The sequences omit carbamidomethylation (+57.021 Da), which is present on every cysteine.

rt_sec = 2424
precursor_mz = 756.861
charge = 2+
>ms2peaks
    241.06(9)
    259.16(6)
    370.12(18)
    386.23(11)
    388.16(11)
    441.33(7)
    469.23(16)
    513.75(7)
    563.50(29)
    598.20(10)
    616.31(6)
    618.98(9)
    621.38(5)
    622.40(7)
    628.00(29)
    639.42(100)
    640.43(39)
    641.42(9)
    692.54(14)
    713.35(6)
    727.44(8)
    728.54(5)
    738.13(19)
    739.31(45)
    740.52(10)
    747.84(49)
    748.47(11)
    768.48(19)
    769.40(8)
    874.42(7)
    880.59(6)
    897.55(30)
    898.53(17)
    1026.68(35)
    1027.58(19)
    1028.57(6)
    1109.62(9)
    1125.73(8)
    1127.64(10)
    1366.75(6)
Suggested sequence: EEEVEEEPRPAAK (prob. 99%)
Formula: C63H101N17O26
Protein: Band 4.1-like protein 2 (EPB41L2, O43491)
Taxon: Homo sapiens
Specificity: one end was not made by the enzyme
Order not fixed by the main ion series: P8-R9, P10-K13
Annotated peaks:
ion	m/z
b2-H2O	241.06
b2	259.16
b3-H2O	370.12
y4	386.23
b3	388.16
b4-H2O	469.23
y9++	513.75
y10++	563.50
b5-H2O	598.20
b5	616.31
y11-H2O++	618.98
y6-H2O	621.38
y6-NH3	622.40
y11++	628.00
y6	639.42
y6 isotope	640.43
y12++	692.54
b6-H2O	727.44
p-H2O++	747.84
y7	768.48
y7 isotope	769.40
b7	874.42
y8-NH3	880.59
y8	897.55
y8 isotope	898.53
y9	1026.68
y9 isotope	1027.58
b9-H2O	1109.62
y10	1125.73
b9	1127.64

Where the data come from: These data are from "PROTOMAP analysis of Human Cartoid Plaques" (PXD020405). The sample was obtained from Homo sapiens. Sample conditions: material: carotid atherosclerotic plaque tissue; clinical group: carotid atherosclerosis; method: SDS-PAGE in-gel tryptic digest, label-free LC-MS/MS; fraction: gel band 13. The digestion used trypsin. MS2 fragmentation method: CID. MS2 resolution: low (0.5 m/z tolerance).